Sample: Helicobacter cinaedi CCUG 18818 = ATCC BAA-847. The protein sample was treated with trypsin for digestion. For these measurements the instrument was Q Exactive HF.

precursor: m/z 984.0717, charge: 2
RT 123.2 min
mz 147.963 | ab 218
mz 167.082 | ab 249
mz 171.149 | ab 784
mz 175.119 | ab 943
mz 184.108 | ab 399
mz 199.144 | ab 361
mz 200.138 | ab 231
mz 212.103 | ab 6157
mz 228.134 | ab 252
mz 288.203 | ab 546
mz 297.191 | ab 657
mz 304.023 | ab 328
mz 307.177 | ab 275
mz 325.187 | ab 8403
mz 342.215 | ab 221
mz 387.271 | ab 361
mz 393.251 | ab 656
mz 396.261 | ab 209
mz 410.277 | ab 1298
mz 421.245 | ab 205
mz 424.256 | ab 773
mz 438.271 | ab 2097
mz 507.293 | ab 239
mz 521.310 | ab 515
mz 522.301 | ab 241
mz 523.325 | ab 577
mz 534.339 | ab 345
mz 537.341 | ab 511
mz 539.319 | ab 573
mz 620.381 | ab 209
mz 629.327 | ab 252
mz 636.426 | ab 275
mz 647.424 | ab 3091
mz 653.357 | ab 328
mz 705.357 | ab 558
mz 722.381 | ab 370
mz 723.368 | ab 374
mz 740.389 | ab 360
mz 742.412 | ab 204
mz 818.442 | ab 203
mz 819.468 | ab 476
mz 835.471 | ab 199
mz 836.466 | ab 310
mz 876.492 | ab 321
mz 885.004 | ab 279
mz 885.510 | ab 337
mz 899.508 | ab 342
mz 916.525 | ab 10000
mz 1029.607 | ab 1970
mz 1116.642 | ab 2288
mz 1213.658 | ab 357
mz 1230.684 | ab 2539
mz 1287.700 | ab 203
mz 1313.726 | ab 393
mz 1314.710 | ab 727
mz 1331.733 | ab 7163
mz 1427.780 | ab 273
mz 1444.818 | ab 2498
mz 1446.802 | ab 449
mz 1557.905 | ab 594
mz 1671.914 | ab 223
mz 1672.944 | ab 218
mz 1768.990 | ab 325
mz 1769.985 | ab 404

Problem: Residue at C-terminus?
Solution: It is arginine (R).

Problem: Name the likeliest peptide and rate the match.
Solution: {"VVPNLITNSLPGDLFVIR": "very strong"}

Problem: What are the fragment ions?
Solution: {"175.119": "y1 +R", "288.203": "y2 +I", "387.271": "y3 +V", "534.339": "y4 +F", "647.424": "y5 +L", "819.468": "y7 +GD", "916.525": "y8 +P", "1029.607": "y9 +L", "1116.642": "y10 +S", "1230.684": "y11 +N", "1331.733": "y12 +T", "1444.818": "y13 +I", "1557.905": "y14 +L", "1768.990": "y16 +PN", "885.004": "y16 2+", "199.144": "b2 +VV", "523.325": "b5 +PNL", "1213.658": "y11-NH3", "1313.726": "y12-H2O", "1314.710": "y12-NH3", "1427.780": "y13-NH3", "876.492": "y16-NH3 2+", "171.149": "a2", "184.108": "internal PN-CO", "200.138": "internal NL-CO", "212.103": "internal PN", "228.134": "internal NL", "325.187": "internal PNL", "424.256": "internal VPNL", "438.271": "internal PNLI", "539.319": "internal PNLIT", "629.327": "internal PGDLFV", "653.357": "internal PNLITN", "885.510": "y16 2+ isotope", "1769.985": "y16 isotope"}

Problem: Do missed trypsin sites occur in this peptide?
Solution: None present.

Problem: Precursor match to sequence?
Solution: Using the theoretical m/z of 984.0699, one obtains an error of +1.9 ppm.